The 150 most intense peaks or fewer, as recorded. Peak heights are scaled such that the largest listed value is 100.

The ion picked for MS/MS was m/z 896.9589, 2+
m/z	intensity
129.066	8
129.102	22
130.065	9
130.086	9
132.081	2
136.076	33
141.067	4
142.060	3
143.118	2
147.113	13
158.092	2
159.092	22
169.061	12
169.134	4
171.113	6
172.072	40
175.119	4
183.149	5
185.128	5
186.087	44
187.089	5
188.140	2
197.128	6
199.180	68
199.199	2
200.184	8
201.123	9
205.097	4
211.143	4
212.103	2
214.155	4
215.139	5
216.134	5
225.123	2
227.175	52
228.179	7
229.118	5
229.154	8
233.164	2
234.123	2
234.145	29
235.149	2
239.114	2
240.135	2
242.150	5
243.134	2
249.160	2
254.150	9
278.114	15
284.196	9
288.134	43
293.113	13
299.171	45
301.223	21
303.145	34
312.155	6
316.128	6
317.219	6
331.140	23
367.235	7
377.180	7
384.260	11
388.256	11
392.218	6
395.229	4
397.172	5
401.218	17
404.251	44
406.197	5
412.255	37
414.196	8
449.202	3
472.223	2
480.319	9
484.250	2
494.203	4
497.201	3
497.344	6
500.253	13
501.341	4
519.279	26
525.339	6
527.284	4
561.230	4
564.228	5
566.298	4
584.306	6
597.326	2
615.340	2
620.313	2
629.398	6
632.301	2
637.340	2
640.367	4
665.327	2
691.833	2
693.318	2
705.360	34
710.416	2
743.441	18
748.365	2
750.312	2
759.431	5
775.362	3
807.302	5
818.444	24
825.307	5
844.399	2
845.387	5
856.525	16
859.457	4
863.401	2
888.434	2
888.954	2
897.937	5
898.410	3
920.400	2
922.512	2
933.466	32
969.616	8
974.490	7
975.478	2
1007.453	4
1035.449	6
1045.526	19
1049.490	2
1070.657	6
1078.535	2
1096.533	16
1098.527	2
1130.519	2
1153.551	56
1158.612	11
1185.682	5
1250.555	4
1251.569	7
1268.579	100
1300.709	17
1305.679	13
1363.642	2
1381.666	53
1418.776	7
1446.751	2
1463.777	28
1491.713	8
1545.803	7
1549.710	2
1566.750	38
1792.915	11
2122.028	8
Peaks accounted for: 147.11 is y1 +K, 234.15 is y2 +S, 404.25 is y4 +GI, 519.28 is y5 +D, 705.36 is y6 +W, 818.44 is y7 +L, 933.47 is y8 +D, 1096.53 is y9 +Y, 1153.55 is y10 +G, 1268.58 is y11 +D, 1381.67 is y12 +I, 1566.75 is y14 +GQ, 227.18 is b2 +LL, 284.20 is b3 +G, 412.26 is b4 +Q, 525.34 is b5 +I, 640.37 is b6 +D, 975.48 is b9 +GYD, 129.10 is y1-H2O, 130.09 is y1-NH3, 216.13 is y2-H2O, 1363.64 is y12-H2O, 1491.71 is y13-H2O, 1549.71 is y14-NH3, 775.36 is y14-NH3++, 395.23 is b4-NH3, 199.18 is a2, 384.26 is a4, 497.34 is a5, 1792.92 is p, 143.12 is internal LG-CO, 158.09 is internal GQ-CO, 171.11 is internal LG, 186.09 is internal GQ, 201.12 is internal IS, 214.16 is internal QI-CO, 229.12 is internal ID, 242.15 is internal QI, 299.17 is internal LGQ, 414.20 is internal GQID, 449.20 is internal IDGY, 472.22 is internal LWDG, 136.08 is immonium Y, 159.09 is immonium W, 187.09 is internal GQ iso1, 200.18 is a2 iso1, 228.18 is b2 iso1, 235.15 is y2 iso1
Peptide candidates:
- LLGQIDGYDLWDGISK: 99%
Elemental formula: C82H125N19O26
Calculated monoisotopic mass: 1791.9043 Da
Intensity explained: 57%
Bonds covered: 13 of 15
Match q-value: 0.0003
Protein match: Sulfatase N-terminal domain-containing protein (NEMVEDRAFT_v1g81540, A7RH74)
Protein positions: 326-341
Species: Nematostella vectensis
Precursor neutral mass: 1791.903 Da

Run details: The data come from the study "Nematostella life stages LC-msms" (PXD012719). Origin (species): Nematostella vectensis. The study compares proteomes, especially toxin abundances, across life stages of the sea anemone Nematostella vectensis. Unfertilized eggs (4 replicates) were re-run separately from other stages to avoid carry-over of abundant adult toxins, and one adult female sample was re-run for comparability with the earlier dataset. The peptides result from digestion with trypsin. Run on Q Exactive. Charge deconvolution was applied to those fragments whose charge was readable.